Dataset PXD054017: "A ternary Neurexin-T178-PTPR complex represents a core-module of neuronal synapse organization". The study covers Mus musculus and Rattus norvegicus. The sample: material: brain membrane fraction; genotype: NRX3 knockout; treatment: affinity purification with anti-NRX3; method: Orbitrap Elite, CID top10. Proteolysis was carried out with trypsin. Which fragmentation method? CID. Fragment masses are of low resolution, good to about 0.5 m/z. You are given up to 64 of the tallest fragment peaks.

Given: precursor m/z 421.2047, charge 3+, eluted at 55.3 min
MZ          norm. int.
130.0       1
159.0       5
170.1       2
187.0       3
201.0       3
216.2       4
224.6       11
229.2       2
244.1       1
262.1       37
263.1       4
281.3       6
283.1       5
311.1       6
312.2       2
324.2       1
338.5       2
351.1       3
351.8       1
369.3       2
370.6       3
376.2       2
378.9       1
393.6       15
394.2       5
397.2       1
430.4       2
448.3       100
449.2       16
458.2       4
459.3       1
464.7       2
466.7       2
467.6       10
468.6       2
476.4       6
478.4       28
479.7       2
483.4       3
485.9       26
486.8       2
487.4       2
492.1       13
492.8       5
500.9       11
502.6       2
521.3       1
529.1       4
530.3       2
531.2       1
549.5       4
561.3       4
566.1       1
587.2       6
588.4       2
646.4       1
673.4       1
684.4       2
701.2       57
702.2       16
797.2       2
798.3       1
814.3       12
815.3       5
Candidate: FYFENLWSR (0.99)
Calculated mass: 1260.5928 Da; Precursor error: -0.4 ppm; Intensity explained: 70%; Bonds covered: 6 of 8; Measured neutral mass: 1260.592 Da; Order not fixed by the main ion series: F1-Y2, S8-R9
Peaks accounted for:
159.0 → imm W
224.6 → y3^2
262.1 → y2
281.3 → y4^2
283.1 → a2
311.1 → b2
351.1 → b5^2
393.6 → y6-H2O^2
448.3 → y3
449.2 → y3+i
458.2 → b3
459.3 → b3+i
467.6 → y7-NH3^2 or y7-H2O^2
492.1 → b7-H2O^2 or b7-NH3^2
500.9 → b7^2
561.3 → y4
587.2 → b4
588.4 → b4+i
701.2 → b5
702.2 → b5+i
814.3 → b6
815.3 → b6+i